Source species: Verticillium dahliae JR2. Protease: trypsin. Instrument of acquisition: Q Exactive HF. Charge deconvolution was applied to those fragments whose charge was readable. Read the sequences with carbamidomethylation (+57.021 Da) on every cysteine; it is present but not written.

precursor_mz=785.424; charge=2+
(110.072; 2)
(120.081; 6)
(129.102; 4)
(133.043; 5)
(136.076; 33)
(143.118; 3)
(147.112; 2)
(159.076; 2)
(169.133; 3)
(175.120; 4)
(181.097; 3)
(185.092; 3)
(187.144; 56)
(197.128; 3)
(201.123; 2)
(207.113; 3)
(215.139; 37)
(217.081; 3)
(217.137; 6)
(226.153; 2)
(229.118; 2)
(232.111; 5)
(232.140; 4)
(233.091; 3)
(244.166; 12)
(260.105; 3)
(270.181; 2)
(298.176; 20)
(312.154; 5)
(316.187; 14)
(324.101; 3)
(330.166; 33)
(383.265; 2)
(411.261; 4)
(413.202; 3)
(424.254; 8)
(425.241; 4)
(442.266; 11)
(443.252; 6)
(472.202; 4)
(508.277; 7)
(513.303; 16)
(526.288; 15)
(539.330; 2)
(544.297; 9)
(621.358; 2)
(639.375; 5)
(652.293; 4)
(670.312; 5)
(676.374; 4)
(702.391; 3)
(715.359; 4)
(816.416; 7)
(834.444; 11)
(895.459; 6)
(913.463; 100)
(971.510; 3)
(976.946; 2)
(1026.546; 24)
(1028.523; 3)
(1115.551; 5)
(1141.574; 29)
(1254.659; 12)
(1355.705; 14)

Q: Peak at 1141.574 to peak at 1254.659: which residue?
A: The gap comes to 113.085. The residue that fits is leucine or isoleucine (L/I), residue mass 113.084.

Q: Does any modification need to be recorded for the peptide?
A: No, none.

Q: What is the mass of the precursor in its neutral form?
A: First m/z − 1.00728, then × 2: 1568.833 Da.

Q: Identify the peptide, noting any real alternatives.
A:
1. TLTLDLPTSDAPTPK [99%]

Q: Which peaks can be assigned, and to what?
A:
129.102,y1-H2O
147.112,y1
187.144,a2
197.128,b2-H2O
201.123,internal-LD-CO
215.139,b2
226.153,y2-H2O
229.118,internal-LD
244.166,y2
298.176,b3-H2O
312.154,internal-TLD-H2O
316.187,b3
330.166,internal-TLD
411.261,b4-H2O
424.254,y4-H2O
425.241,y4-NH3
442.266,y4
443.252,internal-LTLD
472.202,internal-PTSDA
513.303,y5
526.288,b5-H2O
544.297,b5
639.375,b6-H2O
715.359,y7
816.416,y8
895.459,y9-H2O
913.463,y9
1026.546,y10
1141.574,y11
1254.659,y12
1355.705,y13

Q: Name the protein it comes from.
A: CORD and CS domain-containing protein (BJF96_g4801, A0AA44WHY8), residues 248 to 262; the same sequence is also encoded elsewhere (other genes: 1).

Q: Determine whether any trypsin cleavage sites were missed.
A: No.